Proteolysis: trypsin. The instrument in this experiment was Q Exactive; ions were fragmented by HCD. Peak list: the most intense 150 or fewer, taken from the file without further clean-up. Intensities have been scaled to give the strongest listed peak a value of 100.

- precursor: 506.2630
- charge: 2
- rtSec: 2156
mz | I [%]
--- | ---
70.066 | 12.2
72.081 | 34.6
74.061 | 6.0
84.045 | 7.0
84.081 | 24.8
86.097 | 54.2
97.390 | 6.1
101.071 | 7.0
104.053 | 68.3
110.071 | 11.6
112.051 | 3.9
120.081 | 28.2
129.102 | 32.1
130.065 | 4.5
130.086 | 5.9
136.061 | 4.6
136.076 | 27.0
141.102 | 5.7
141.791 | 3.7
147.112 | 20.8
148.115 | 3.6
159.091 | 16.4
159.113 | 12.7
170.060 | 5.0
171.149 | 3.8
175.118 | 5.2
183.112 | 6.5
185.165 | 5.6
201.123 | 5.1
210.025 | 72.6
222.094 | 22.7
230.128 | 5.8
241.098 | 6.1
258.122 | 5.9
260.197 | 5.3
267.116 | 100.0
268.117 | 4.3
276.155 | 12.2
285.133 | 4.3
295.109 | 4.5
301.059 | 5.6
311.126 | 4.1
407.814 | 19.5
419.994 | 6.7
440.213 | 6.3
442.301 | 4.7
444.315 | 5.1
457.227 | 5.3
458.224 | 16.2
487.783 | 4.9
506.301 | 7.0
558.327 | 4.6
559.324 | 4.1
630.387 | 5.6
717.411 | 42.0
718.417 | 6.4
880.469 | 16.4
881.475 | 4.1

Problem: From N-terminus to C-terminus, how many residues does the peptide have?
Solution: Peptide length = 9 residues.

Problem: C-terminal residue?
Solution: Lysine (K).

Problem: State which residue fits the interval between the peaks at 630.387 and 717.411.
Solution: Here the gap is 87.024, a match for serine (S) with its residue mass of 87.032.

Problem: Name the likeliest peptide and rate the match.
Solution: MYSGELAIK [99%]

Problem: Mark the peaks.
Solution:
a2	267.116
imm(M)	104.053
imm(L/I)	86.097
y7	717.411
y1-H2O	129.102
imm(Y)	136.076
imm(K-NH3)	84.081
y1	147.112
y8	880.469
imm(E-H2O)	84.045
y7 isotope	718.417
y1-NH3	130.086
y6	630.387
y2	260.197
y4	444.315
b2	295.109
a2 isotope	268.117
y8 isotope	881.475
y1 isotope	148.115

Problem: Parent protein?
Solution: General negative regulator of transcription subunit 1 (CDC39, P25655), residues 608 to 616.

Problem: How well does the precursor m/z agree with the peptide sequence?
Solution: Computed m/z 506.2626, giving +0.8 ppm error.

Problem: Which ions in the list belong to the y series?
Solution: y1, y2, y4, y6, y7 and y8.